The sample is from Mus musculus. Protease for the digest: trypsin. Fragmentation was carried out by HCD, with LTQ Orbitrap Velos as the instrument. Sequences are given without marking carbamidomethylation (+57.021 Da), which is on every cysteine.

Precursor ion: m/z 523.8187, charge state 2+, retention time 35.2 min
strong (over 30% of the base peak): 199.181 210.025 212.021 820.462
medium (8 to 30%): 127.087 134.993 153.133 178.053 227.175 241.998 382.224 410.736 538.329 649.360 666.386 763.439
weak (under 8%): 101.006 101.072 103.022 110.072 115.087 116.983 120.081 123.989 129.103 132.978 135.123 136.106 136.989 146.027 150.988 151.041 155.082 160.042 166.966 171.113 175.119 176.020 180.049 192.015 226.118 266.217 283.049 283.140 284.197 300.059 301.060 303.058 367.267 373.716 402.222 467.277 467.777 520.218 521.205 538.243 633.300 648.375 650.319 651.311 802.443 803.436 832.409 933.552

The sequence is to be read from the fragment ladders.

The precursor sits at m/z 523.8187 with charge 2+, so the neutral mass is 1045.623 Da.

From the C-terminus, the y series, with water plus one proton (19.018) as its origin:
y1 153.133: +134.115 = K(+6.02)
y2 266.217: +113.084 = L/I
y3 367.267: +101.050 = T
y5 538.329: +171.062 = maybe G + N; order not shown
y6 666.386: +128.057 = Q
y7 763.439: +97.053 = P
y8 820.462: +57.023 = G
y9 933.552: +113.090 = L/I
From the last y ion to the intact peptide (MH+): 113.08 = L/I

From the N-terminus, the b series, with one proton (1.007) as its origin:
b2 227.175: +226.168 = a gap consistent with L/I + L/I
b3 284.197: +57.022 = G

These singly charged ions give only part of the sequence: LLGPQ[171.062 Da]TLK[Label:13C(6)]. Leu and Ile weigh the same, so both are written L.

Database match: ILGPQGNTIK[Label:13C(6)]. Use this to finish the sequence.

171.062: GN, 171.064 by calculation
Peptide mass: 1045.623 Da (calculated).

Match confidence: high, 99%
Ions assigned: 101.072 [immonium Q] | 127.087 [int. GP-CO] | 135.123 [y(1)-H2O] | 136.106 [y(1)-NH3] | 153.133 [y(1)] | 155.082 [int. GP] | 171.113 [int. LG] | 199.181 [a(2)] | 226.118 [int. PQ] | 227.175 [b(2)] | 266.217 [y(2)] | 283.140 [int. GPQ] | 284.197 [b(3)] | 367.267 [y(3)] | 382.224 [y(7)(2+)] | 402.222 [y(8)-NH3(2+)] | 410.736 [y(8)(2+)] | 467.277 [y(9)(2+)] | 467.777 [y(9)(2+) 13C] | 538.329 [y(5)] | 648.375 [y(6)-H2O] | 649.360 [y(6)-NH3] | 666.386 [y(6)] | 763.439 [y(7)] | 803.436 [y(8)-NH3] | 820.462 [y(8)] | 933.552 [y(9)]